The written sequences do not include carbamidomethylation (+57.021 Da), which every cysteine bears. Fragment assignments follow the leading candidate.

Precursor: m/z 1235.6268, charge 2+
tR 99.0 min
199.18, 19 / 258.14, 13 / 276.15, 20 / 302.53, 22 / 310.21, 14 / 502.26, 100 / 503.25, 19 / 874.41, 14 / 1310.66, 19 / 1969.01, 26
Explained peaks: 199.18 [a2], 258.14 [y2-18], 276.15 [y2], 310.21 [b3-18], 502.26 [y4], 874.41 [y8], 1969.01 [b19]
Best hit: LITVDAADTFLGHLEGVTDPEEK
Estimated confidence: 60%

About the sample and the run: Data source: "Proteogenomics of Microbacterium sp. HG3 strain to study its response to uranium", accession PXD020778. Organism of origin: Microbacterium sp. Conditions of this sample: strain: HG3. Protein cleavage by trypsin. Spectrometer: Q Exactive HF.